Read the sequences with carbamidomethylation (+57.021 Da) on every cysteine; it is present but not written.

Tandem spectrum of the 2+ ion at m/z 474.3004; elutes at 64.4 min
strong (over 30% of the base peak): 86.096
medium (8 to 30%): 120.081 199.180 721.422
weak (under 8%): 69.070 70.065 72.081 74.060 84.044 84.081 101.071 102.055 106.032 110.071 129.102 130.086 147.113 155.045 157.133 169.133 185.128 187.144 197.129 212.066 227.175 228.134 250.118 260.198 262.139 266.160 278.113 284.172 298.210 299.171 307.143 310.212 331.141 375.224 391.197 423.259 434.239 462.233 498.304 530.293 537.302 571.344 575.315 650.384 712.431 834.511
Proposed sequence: ILAINYLK (prob. 99%)
PTMs: none
Elemental formula: C46H78N10O11
Matched intensity: 70%
Bonds covered: 7 of 7
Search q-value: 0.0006
Precursor neutral mass: 946.586 Da
Order taken from the database: none
Peak annotations:
- 86.096: immonium L/I
- 199.180: a2
- 721.422: y6
- 299.171: internal AIN
- 227.175: b2
- 462.233: internal AINY
- 537.302: y4
- 157.133: internal LA-CO
- 147.113: y1
- 391.197: internal INY
- 84.081: immonium K-NH3
- 650.384: y5
- 834.511: y7
- 185.128: internal LA
- 260.198: y2
- 250.118: internal NY-CO
- 423.259: y3
- 228.134: internal IN
- 129.102: y1-H2O
- 130.086: y1-NH3
- 278.113: internal NY
- 298.210: b3

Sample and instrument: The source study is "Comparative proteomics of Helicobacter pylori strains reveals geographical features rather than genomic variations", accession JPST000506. Sample details: organism: Helicobacter pylori. The protein sample was treated with trypsin for digestion.